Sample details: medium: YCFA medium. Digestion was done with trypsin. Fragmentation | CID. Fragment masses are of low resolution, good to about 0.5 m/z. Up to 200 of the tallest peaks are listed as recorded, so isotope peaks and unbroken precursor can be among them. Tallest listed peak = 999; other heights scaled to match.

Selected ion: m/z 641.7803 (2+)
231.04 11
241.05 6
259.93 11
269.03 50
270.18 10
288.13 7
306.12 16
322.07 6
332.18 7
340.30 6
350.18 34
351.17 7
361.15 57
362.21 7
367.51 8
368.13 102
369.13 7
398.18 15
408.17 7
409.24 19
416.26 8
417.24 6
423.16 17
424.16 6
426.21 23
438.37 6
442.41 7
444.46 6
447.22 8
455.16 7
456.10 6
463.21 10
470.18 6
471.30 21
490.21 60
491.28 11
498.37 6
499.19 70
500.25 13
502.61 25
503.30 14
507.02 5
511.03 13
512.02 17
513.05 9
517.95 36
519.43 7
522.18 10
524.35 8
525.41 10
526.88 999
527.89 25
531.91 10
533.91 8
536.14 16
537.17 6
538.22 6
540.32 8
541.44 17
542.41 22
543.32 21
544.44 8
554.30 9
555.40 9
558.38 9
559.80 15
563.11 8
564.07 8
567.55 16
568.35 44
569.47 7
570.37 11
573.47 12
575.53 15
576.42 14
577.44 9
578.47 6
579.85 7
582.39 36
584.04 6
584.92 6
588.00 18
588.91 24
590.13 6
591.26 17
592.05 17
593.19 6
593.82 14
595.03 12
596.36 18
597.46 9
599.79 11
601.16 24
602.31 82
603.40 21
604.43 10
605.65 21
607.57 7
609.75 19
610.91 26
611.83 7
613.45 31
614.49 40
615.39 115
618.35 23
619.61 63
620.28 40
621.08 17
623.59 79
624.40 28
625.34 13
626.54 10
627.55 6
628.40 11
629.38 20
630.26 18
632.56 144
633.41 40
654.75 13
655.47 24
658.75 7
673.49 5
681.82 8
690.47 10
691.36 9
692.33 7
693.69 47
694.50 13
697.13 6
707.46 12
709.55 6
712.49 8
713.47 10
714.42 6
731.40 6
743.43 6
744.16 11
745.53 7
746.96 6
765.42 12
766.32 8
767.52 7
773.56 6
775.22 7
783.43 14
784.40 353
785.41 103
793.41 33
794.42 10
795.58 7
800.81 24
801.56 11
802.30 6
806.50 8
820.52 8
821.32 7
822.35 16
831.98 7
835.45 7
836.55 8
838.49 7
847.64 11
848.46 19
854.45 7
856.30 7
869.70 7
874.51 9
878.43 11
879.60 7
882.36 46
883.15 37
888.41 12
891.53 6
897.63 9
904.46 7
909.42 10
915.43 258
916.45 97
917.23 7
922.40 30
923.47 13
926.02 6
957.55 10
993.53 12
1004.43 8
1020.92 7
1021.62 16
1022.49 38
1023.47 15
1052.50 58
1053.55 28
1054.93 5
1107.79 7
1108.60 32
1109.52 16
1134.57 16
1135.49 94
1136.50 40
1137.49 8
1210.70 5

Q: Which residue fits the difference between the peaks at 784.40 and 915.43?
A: A residue mass of 131.04, that of methionine (M), matches the observed gap of 131.03.

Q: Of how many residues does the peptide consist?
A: 10 residues in total.

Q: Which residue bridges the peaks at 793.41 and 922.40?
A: Here the gap is 128.99, a match for glutamate (E) with its residue mass of 129.04.

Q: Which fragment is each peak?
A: b3-H2O at 350.18; b3-H2O isotope at 351.17; y3 at 361.15; y3 isotope at 362.21; b3 at 368.13; b3 isotope at 369.13; a4 at 471.30; y4 at 490.21; y4 isotope at 491.28; b4 at 499.19; b4 isotope at 500.25; y8^2 at 526.88; a5 at 618.35; y5-NH3 at 620.28; precursor-H2O^2 at 632.56; y6 at 784.40; y6 isotope at 785.41; b6 at 793.41; b6 isotope at 794.42; y7 at 915.43; y7 isotope at 916.45; b7 at 922.40; b7 isotope at 923.47; y8 at 1052.50; y8 isotope at 1053.55

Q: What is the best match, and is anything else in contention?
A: TEHMFFEADR (secure)

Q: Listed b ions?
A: b3, b4, b6 and b7.

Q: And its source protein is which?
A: Pyruvate, phosphate dikinase (SAMN02745229_00955, A0A1M5W8Z3, Butyrivibrio fibrisolvens), residues 565 to 574.

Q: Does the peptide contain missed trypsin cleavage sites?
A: No missed sites.

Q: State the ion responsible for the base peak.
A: Ion: y8^2. m/z: 526.88. Corresponds to the last 8 residues (HMFFEADR), charge 2+.